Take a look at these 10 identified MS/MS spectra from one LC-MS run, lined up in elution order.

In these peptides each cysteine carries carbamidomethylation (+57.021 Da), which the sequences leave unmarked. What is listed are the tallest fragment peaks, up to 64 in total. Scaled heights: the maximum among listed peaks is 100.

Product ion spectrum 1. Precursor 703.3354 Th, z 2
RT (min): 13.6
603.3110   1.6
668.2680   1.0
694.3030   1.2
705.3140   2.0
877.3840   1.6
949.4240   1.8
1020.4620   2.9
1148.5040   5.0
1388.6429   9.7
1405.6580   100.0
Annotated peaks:
949.42,y7
1020.46,y8 +A
1148.50,y9 +Q
1405.66,precursor
Suggested sequence: KEQAALEDCWR, 90%

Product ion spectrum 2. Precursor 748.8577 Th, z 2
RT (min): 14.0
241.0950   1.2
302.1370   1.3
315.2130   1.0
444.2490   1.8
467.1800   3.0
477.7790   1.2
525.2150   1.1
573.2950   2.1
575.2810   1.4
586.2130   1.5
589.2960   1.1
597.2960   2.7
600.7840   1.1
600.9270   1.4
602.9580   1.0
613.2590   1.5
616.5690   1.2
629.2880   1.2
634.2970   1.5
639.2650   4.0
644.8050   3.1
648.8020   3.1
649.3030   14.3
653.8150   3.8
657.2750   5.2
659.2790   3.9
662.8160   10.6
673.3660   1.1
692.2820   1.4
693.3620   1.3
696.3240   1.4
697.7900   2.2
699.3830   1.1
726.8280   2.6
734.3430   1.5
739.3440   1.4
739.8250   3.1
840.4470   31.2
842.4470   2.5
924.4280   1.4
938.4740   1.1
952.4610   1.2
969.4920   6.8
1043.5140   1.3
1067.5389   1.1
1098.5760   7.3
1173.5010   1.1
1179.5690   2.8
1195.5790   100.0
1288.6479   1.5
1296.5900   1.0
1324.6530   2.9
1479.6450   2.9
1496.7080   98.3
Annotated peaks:
444.25,y4
573.30,y5 +E
840.45,y8 +PAV
969.49,y9 +E
1195.58,y11 +PE
1324.65,y12 +E
662.82,y12++
302.14,b3 +TAE
657.28,b6 +PEE
924.43,b9 +PAV
952.46,y9-NH3
589.30,y11-H2O++
653.82,y12-H2O++
639.27,b6-H2O
1496.71,precursor
Suggested sequence: TAEPEEPAVEEAPK, 90%

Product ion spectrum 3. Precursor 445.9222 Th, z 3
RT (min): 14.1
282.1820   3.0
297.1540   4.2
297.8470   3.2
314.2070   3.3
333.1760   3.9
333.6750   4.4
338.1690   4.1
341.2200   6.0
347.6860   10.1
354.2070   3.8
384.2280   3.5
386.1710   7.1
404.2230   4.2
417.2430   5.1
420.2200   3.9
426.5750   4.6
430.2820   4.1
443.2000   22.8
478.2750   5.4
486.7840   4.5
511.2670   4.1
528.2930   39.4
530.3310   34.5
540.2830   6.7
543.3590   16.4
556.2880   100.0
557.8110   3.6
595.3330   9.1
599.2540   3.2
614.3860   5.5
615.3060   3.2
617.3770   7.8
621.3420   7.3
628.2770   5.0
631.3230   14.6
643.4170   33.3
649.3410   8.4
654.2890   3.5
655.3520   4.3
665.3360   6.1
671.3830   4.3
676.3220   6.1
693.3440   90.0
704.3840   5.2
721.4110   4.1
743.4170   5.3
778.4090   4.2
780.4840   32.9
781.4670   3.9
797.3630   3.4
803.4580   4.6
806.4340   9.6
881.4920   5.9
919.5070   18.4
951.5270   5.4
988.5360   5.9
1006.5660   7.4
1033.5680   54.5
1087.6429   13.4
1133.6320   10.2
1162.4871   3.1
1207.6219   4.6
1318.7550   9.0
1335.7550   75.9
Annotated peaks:
417.24,y4
530.33,y5 +I
643.42,y6 +I
780.48,y7 +H
386.17,b3 +RND
443.20,b4 +G
556.29,b5 +I
693.34,b6 +H
806.43,b7 +I
919.51,b8 +I
1033.57,b9 +N
595.33,b11++ +VG
676.32,b6-NH3
338.17,b6-H2O++
557.81,b10-H2O++
528.29,a5
1335.76,precursor
341.22,internal IIN
384.23,internal INVG
Suggested sequence: RNDGIHIINVGK, 99%

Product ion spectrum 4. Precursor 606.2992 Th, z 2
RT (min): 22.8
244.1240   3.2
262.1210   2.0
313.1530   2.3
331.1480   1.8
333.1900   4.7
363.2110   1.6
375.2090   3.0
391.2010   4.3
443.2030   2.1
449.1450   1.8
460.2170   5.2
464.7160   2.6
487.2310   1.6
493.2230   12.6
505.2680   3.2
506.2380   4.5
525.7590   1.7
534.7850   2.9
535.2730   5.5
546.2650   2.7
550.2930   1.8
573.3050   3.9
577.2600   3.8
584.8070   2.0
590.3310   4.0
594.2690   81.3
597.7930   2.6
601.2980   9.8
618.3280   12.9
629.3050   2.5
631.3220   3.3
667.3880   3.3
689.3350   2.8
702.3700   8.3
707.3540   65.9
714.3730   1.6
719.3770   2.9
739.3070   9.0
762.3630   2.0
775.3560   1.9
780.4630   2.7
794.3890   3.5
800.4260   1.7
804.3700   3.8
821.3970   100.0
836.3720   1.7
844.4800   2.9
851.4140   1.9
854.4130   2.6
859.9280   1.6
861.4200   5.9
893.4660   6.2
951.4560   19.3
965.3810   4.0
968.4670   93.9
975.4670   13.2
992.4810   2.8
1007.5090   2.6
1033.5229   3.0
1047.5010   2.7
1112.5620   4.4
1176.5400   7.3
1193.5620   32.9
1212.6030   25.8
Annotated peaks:
333.19,y3 +GTR
493.22,y4 +C
594.27,y5 +T
707.35,y6 +L
821.40,y7 +N
968.47,y8 +F
391.20,b4
618.33,b6 +NL
719.38,b7 +T
804.37,y7-NH3
525.76,y9-NH3++
487.23,b5-H2O
601.30,b6-NH3
590.33,a6
262.12,internal FN
Suggested sequence: SGVFNLTCGTR, 99%

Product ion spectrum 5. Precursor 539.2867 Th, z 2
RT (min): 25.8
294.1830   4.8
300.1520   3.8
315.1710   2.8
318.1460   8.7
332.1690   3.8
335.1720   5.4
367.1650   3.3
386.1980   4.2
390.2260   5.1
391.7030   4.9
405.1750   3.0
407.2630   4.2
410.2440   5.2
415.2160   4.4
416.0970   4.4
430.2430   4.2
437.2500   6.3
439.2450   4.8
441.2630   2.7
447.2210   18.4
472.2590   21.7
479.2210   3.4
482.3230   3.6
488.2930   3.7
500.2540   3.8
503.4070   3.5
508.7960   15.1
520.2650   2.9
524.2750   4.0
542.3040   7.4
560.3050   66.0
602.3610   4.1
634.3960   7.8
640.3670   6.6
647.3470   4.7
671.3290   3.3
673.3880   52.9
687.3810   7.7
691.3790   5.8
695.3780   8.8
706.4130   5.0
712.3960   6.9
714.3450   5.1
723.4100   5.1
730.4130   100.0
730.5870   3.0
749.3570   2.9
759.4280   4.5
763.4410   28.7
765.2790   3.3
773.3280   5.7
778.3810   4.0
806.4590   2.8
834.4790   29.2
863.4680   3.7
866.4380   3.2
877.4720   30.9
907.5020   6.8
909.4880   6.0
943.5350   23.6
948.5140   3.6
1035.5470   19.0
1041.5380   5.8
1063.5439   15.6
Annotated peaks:
447.22,y4
560.31,y5 +L
673.39,y6 +I
730.41,y7 +G
877.47,y8 +F
439.25,y8++
948.51,y9 +A
405.18,b4
315.17,y3-NH3
542.30,y5-H2O
712.40,y7-H2O
430.24,y8-H2O++
500.25,b5-H2O
Suggested sequence: EAFGILDGQK, 99%

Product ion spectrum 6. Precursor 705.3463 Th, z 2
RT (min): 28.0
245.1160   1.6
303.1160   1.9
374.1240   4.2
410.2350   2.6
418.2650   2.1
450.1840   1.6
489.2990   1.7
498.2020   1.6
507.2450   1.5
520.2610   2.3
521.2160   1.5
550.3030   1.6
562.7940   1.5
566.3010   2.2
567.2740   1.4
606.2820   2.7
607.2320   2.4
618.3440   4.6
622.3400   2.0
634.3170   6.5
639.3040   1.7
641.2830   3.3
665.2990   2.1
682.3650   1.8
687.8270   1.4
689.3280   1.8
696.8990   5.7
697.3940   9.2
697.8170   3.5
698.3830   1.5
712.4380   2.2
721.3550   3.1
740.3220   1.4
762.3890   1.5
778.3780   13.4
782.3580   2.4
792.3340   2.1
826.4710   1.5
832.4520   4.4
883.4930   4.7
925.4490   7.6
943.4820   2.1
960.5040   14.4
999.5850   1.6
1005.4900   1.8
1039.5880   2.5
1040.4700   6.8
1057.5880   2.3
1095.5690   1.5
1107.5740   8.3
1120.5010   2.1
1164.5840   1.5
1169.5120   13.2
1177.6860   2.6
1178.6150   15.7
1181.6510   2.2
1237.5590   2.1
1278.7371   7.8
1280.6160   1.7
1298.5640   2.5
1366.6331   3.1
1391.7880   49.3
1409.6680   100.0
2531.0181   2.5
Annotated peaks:
418.27,y4
489.30,y5 +A
618.34,y6 +E
832.45,y8 +DV
960.50,y9 +Q
1107.57,y10 +F
1178.62,y11 +A
303.12,b3 +CAA
450.18,b4 +F
792.33,b7 +QDV
943.48,y9-NH3
Suggested sequence: CAAFQDVEAIASK, 99%
Further peaks fit a co-eluting peptide: IEEDFGSLDQMK (2+, m/z 706.33): y6 721.36, y7 778.38, y8 925.45, y9 1040.47, y11 1298.56

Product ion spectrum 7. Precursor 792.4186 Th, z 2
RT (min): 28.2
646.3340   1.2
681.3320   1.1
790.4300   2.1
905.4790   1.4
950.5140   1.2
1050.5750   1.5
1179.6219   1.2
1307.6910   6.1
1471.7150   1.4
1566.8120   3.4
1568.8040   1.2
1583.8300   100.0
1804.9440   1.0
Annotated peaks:
790.43,y6
1050.58,y8 +FI
1179.62,y9 +E
1307.69,y10 +Q
681.33,b5
950.51,b7 +IR
1583.83,precursor
Suggested sequence: LYQEFIRPFQDK, 90%

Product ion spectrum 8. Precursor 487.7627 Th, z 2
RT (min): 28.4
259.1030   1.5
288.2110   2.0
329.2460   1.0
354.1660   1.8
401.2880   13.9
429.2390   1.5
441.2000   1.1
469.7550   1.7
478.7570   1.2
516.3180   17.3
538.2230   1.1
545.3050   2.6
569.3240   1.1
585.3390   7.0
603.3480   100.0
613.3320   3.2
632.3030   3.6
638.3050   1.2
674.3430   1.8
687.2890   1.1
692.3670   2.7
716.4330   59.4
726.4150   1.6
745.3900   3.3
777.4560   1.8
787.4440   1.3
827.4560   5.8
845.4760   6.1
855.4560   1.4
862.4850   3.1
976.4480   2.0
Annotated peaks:
401.29,y3 +LLR
516.32,y4 +D
603.35,y5 +S
716.43,y6 +I
845.48,y7 +E
585.34,y5-H2O
354.17,b3-H2O
441.20,b4-H2O
478.76,precursor-H2O++
429.24,internal ISDL
Suggested sequence: EEISDLLR, 99%

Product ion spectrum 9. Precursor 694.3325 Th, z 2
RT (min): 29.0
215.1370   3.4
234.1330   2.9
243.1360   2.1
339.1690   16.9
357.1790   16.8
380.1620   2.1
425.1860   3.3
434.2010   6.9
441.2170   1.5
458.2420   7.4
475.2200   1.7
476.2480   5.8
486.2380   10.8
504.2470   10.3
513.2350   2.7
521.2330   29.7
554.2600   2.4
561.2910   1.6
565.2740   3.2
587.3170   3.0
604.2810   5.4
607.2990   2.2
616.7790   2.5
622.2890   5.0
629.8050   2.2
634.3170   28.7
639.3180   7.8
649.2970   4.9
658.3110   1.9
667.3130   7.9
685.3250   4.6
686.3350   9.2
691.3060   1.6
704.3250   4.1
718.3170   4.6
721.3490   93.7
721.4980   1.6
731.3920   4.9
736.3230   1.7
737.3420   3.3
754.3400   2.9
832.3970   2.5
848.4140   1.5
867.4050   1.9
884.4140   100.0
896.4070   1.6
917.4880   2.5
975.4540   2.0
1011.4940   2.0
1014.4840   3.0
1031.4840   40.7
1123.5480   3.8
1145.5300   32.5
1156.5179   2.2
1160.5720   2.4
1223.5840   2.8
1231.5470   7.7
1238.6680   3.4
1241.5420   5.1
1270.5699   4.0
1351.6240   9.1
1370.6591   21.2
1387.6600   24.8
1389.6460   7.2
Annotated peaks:
434.20,y4
521.23,y5 +S
634.32,y6 +I
721.35,y7 +S
884.41,y8 +Y
1031.48,y9 +F
1145.53,y10 +N
629.81,y11++ +L
243.14,b2 +EL
357.18,b3 +N
504.25,b4 +F
667.31,b5 +Y
754.34,b6 +S
1156.52,b10
704.33,y7-NH3
339.17,b3-H2O
486.24,b4-H2O
649.30,b5-H2O
215.14,a2
639.32,a5
685.33,precursor-H2O++
1387.66,precursor
425.19,internal NFY
Suggested sequence: ELNFYSISSDGR, 99%

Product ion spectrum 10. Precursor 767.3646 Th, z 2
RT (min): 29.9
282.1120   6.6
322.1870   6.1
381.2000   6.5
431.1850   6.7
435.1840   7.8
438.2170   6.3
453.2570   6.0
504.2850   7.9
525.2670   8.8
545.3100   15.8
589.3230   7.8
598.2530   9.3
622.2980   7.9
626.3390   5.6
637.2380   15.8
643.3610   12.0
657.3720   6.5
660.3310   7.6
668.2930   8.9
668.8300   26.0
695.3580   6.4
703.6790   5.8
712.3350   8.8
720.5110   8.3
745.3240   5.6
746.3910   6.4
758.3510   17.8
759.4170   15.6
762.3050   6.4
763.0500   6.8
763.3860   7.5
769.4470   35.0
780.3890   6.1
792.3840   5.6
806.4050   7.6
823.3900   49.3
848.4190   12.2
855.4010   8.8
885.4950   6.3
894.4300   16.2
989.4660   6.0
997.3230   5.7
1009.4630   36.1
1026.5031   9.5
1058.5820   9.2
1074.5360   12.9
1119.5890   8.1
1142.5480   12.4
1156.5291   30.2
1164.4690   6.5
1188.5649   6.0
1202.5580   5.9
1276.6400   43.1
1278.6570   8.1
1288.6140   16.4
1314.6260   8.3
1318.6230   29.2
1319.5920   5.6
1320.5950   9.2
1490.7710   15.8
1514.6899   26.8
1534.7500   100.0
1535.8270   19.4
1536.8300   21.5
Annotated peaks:
545.31,y5
660.33,y6 +D
823.39,y7 +Y
894.43,y8 +A
1009.46,y9 +D
1156.53,y10 +F
1319.59,y11 +Y
525.27,b4
622.30,b5-H2O
758.35,precursor-H2O++
Suggested sequence: ITYFDAYDGEAIR, 99%

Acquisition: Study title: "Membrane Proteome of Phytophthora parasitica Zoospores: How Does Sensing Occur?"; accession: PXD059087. Biological source: Phytophthora nicotianae. Conditions of this sample: material: zoospore flagella membrane fraction; time: zoospore stage; medium: V8 liquid medium, then 2% water agar for 7 days, zoospores released in water; extract: membrane-enriched (Mem-PER), SDS-PAGE gel band in-gel tryptic digest. The digestion used trypsin. Spectrometer: timsTOF Pro.